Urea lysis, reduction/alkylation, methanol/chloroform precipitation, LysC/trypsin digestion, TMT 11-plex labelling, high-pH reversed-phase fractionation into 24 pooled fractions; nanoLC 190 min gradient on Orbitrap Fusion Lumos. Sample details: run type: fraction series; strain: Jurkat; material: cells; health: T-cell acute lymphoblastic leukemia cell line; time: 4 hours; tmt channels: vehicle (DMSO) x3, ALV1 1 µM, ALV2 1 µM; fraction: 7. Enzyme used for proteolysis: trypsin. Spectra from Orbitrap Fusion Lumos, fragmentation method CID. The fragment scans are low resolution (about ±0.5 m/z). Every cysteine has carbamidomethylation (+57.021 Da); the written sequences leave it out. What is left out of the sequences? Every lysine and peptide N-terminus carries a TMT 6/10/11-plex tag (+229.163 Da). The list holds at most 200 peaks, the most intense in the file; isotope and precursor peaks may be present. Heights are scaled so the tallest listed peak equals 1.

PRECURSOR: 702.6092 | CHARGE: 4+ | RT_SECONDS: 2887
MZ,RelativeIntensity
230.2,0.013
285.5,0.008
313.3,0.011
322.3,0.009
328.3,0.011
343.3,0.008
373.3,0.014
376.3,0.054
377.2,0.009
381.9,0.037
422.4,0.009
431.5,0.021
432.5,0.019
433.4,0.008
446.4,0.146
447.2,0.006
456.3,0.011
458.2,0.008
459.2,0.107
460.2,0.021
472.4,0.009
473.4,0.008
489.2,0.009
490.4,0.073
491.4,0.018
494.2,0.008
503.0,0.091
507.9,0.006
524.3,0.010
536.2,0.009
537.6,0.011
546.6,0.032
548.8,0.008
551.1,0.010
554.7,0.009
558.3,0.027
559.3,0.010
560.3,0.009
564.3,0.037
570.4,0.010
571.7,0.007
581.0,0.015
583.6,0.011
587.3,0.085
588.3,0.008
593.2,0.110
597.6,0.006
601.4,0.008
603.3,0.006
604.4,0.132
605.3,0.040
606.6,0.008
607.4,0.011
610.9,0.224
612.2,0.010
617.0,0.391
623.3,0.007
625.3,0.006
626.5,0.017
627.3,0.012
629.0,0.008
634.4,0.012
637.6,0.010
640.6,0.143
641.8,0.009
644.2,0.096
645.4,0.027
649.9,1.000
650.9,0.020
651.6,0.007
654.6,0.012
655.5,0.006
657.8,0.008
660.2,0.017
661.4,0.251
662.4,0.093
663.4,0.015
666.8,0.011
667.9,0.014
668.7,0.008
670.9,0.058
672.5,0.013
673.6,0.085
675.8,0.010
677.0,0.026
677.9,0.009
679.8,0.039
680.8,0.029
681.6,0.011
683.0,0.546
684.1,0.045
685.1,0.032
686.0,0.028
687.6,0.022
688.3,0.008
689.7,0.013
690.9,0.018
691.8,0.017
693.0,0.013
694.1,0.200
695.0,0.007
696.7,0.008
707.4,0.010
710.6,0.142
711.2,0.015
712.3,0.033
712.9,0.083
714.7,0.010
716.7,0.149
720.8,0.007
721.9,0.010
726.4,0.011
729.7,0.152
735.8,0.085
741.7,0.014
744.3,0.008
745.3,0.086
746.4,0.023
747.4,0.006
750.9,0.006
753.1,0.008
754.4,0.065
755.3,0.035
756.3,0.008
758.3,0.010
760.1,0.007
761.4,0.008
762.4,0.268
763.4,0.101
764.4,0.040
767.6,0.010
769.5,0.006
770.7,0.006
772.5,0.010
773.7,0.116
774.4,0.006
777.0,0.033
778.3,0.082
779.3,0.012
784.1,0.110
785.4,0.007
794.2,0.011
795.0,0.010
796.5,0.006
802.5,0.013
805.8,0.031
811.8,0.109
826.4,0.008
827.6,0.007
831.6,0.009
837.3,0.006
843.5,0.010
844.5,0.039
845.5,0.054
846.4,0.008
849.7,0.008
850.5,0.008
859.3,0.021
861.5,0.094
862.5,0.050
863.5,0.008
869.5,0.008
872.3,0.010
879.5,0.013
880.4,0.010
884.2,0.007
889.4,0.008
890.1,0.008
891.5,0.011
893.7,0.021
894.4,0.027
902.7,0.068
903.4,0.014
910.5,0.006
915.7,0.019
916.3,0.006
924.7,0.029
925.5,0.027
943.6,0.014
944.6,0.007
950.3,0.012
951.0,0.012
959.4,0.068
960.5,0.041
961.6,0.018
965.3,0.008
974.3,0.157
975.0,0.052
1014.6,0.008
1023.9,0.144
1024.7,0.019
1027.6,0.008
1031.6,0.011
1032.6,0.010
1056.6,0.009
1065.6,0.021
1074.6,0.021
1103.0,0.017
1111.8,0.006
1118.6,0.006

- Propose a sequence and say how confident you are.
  {"NDVPVHLSCGDEHSAVVTGNNK": 0.99}

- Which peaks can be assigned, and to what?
  376.3 y1
377.2 y1 13C
381.9 y5^2+
446.4 b6^2+
459.2 b2
460.2 b2 13C
490.4 y2
491.4 y2 13C
503.0 b7^2+
558.3 b3
559.3 b3 13C
593.2 b14^3+
604.4 y3
605.3 y3 13C
617.0 b15^3+
649.9 b16^3+
661.4 y4
662.4 y4 13C
683.0 b17^3+
716.7 b18^3+
754.4 b5
755.3 b5 13C
762.4 y5
763.4 y5 13C
773.7 b20^3+
777.0 b12^2+
784.1 y20^3+
844.5 y6-NH3
845.5 b13^2+
861.5 y6
862.5 y6 13C
974.3 b16^2+
1023.9 b17^2+